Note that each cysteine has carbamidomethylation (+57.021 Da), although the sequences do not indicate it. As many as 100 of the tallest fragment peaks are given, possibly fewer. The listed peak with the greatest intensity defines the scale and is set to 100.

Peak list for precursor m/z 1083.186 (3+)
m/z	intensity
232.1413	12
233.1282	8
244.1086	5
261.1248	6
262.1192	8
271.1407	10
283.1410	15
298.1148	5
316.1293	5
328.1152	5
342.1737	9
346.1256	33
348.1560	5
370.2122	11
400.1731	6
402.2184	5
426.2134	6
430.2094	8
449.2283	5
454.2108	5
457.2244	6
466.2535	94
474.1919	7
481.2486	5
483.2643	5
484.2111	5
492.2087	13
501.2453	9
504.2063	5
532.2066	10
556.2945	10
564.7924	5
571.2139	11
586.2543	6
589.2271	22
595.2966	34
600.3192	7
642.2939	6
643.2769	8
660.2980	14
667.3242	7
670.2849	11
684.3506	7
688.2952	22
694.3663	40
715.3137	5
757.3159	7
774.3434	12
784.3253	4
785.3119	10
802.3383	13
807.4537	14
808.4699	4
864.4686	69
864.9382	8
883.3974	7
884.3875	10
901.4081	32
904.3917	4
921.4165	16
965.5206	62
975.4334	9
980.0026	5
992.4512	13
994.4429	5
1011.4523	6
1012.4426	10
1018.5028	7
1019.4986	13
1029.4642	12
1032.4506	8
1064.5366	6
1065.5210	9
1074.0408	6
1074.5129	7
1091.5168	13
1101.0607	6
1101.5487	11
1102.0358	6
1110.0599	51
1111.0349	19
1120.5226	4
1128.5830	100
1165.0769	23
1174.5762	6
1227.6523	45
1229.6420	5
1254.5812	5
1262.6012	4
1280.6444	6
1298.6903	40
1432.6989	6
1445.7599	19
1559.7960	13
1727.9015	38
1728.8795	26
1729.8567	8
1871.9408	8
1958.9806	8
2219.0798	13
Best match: SEEWGVNVQPYSGSPANFAVYTGIVEPHGR
Probability: 99%
PTMs: none; Monoisotopic mass: 3246.5370 Da; Intensity explained: 76%; Cleavages seen: 22 of 29; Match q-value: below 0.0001; Protein: Serine hydroxymethyltransferase (692975, Q2F5L3); Taxon: Bombyx mori
Matched peaks: 232.1413 = y2, 233.1282 = internal PY-CO, 244.1086 = internal WG, 261.1248 = internal PY, 262.1192 = internal NF, 271.1407 = internal GVN, 283.1410 = internal PAN, 316.1293 = internal EW, 328.1152 = b3-H2O, 346.1256 = b3, 348.1560 = internal PYS, 370.2122 = internal GVNV, 430.2094 = internal PANF, 449.2283 = y4-NH3, 457.2244 = internal WGVN, 466.2535 = y4, 481.2486 = internal FAVY, 483.2643 = y9(2+), 492.2087 = internal PYSGS, 501.2453 = internal PANFA, 532.2066 = b4, 564.7924 = y10(2+), 571.2139 = b5-H2O, 589.2271 = b5, 595.2966 = y5, 600.3192 = internal PANFAV, 660.2980 = a6, 670.2849 = b6-H2O, 688.2952 = b6, 694.3663 = y6, 774.3434 = a7, 784.3253 = b7-H2O, 785.3119 = b7-NH3, 802.3383 = b7, 807.4537 = y7, 864.4686 = y8, 883.3974 = b8-H2O, 884.3875 = b8-NH3, 901.4081 = b8, 965.5206 = y9, 1011.4523 = b9-H2O, 1012.4426 = b9-NH3, 1029.4642 = b9, 1110.0599 = y21(2+), 1128.5830 = y10, 1165.0769 = y22-H2O(2+), 1227.6523 = y11, 1280.6444 = y24(2+), 1298.6903 = y12, 1445.7599 = y13, 1559.7960 = y14, 1727.9015 = y16, 1871.9408 = y18, 1958.9806 = y19, 2219.0798 = y21

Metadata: The sample was taken from Bombyx mori. Sample conditions: material: whole animal; time: pupa, day 3 post-pupation; stage: pupa. Digestion of the proteins employed trypsin. Note that the data were acquired on Orbitrap Exploris 480 with HCD fragmentation.